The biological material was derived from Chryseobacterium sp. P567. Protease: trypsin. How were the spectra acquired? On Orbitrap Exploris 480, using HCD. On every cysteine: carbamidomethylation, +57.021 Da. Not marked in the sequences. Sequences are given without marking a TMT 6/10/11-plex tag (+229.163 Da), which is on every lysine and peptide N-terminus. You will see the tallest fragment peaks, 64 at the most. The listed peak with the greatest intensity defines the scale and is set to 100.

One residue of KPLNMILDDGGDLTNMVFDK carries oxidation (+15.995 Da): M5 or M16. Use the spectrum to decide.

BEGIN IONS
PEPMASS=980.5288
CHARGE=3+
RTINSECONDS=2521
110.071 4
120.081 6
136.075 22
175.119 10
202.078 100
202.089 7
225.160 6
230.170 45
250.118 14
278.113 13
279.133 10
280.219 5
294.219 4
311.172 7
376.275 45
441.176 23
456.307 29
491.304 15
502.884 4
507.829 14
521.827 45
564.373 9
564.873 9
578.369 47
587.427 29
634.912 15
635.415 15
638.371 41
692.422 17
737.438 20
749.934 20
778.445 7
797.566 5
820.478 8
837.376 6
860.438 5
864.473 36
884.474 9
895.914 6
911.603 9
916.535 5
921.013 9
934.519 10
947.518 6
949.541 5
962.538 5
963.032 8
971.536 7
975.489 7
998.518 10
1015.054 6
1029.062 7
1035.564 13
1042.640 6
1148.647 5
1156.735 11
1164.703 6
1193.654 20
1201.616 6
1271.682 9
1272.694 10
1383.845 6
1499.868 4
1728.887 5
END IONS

The ions b5^2+ at 521.827, b6^2+ at 578.369 and b12^2+ at 864.473 fit M16 and not M5. The site is M16, and the peptide is written KPLNMILDDGGDLTNM(ox)VFDK.

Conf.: confident
Peak identities:
120.081: imm F
230.170: intact tag
294.219: b1^2+
311.172: y3-17^2+
376.275: y1
456.307: b4^2+
491.304: y2
521.827: b5^2+
578.369: b6^2+
587.427: b1
634.912: b7^2+
635.415: b7^2+ isotope
638.371: y3
692.422: b8^2+
737.438: y4
749.934: b9^2+
778.445: b10^2+
797.566: b3
820.478: y5-64
864.473: b12^2+
884.474: y5
911.603: b4
921.013: b13^2+
934.519: y6-64
962.538: b14-18^2+
963.032: b14-17^2+
971.536: b14^2+
998.518: y6
1035.564: y7-64
1042.640: b5
1148.647: y8-64
1383.845: b8